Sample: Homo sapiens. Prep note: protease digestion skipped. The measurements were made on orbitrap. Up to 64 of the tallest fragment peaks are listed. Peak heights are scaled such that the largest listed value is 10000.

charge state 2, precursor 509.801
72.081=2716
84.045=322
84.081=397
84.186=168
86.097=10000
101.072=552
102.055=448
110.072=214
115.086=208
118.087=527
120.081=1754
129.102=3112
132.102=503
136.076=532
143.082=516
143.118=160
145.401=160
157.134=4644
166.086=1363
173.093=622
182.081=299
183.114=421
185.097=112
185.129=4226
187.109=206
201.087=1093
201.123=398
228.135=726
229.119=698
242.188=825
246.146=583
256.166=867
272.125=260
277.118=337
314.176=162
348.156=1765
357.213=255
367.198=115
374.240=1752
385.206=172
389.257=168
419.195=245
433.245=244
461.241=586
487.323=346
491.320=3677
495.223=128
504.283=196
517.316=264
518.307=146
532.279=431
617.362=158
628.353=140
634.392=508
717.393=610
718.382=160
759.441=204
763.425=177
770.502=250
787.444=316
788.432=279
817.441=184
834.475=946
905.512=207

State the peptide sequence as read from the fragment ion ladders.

With m/z 509.801 and charge 2+, the precursor has a neutral mass of 1017.587 Da.

The y-ion series, read from the C-terminus, with a start of 19.018 (water plus a proton):
y1 118.087: +99.069 = V
y2 246.146: +128.059 = Q
y3 374.240: +128.094 = K
y4 487.323: +113.083 = L/I
y5 634.392: +147.069 = F
y7 834.475: +200.083 = a gap that may be A + E (this step gives no order)
y8 905.512: +71.037 = A
Final y -> MH+: 113.08 = L/I

We read the b series from the N-terminus, starting from a proton (1.007):
b2 185.129: +184.122 = a gap that may be A + L/I (this step gives no order)
b3 256.166: +71.037 = A
b4 385.206: +129.040 = E
b5 532.279: +147.073 = F

Assigned peptide LAAEFLKQV, theoretical mass 1017.586 Da. The mass differences alone cannot distinguish L from I.

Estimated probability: 0.99
Annotated peaks:
| m/z | ion |
|---|---|
| 72.081 | imm(V) |
| 84.045 | imm(E-H2O) |
| 84.081 | imm(K-NH3) |
| 86.097 | imm(L/I) |
| 101.072 | imm(Q) |
| 102.055 | imm(E) |
| 115.086 | int. AA-CO |
| 118.087 | y1 |
| 120.081 | imm(F) |
| 143.082 | int. AA |
| 157.134 | a2 |
| 173.093 | int. AE-CO |
| 185.129 | b2 |
| 201.087 | int. AE |
| 228.135 | y2-H2O |
| 229.119 | y2-NH3 |
| 242.188 | int. LK |
| 246.146 | y2 |
| 256.166 | b3 |
| 272.125 | int. AAE |
| 277.118 | int. EF |
| 348.156 | int. AEF |
| 357.213 | y3-NH3 |
| 367.198 | b4-H2O |
| 374.240 | y3 |
| 385.206 | b4 |
| 389.257 | int. FLK |
| 419.195 | int. AAEF |
| 461.241 | int. AEFL |
| 487.323 | y4 |
| 504.283 | a5 |
| 517.316 | int. FLKQ |
| 532.279 | b5 |
| 617.362 | y5-NH3 |
| 634.392 | y5 |
| 817.441 | y7-NH3 |
| 834.475 | y7 |
| 905.512 | y8 |